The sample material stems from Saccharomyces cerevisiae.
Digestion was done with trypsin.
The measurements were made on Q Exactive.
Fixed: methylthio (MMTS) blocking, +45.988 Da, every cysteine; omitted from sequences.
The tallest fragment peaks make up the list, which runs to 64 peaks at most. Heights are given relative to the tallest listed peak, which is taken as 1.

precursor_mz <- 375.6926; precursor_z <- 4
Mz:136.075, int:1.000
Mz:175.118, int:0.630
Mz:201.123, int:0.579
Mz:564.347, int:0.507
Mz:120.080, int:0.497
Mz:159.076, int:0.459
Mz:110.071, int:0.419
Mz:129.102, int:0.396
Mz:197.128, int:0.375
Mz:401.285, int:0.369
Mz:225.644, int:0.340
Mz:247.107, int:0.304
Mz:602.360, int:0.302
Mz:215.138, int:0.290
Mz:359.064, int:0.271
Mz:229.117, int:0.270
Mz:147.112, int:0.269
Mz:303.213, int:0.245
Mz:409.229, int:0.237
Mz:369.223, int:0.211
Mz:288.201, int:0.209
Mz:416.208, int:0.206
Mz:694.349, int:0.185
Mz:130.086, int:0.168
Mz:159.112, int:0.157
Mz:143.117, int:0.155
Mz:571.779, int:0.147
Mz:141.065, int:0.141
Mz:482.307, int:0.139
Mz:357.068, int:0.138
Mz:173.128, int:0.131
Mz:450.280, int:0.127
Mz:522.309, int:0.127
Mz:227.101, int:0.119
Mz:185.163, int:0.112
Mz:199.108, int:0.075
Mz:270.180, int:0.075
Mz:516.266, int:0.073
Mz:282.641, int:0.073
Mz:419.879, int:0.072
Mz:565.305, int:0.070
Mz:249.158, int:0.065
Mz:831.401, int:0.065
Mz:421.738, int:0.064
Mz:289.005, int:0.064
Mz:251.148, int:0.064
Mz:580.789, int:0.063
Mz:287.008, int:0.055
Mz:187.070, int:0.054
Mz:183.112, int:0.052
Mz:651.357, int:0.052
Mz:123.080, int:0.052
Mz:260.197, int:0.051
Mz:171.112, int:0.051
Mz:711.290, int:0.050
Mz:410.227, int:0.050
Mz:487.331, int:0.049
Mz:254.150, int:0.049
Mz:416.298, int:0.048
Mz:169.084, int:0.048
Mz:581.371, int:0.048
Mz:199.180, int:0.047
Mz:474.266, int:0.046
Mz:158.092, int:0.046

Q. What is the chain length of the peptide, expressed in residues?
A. Length: 12 residues.

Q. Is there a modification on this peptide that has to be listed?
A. No modifications to list.

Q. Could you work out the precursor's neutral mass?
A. From (m/z − 1.00728) × 4 we get 1498.741 Da.

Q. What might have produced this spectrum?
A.
#1 ELPESIHEDFKR (confidence 0.99)

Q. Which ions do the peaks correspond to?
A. 175.118 is y1, 120.080 is Imm-F, 110.071 is Imm-H, 225.644 is y3^2, 215.138 is a2, 303.213 is y2, 416.208 is y6^2, 694.349 is y5, 571.779 is y9-18^2, 450.280 is y3, 516.266 is y8^2, 419.879 is y10^3, 565.305 is y4, 831.401 is y6, 580.789 is y9^2, 158.092 is y1-17

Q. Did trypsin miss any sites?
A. The sequence shows 1: after K11.

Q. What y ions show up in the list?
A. y1, y2, y3, y4, y5, y6, y8, y9 and y10.

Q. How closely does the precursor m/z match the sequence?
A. The calculated m/z is 375.6927, so the error is -0.2 ppm.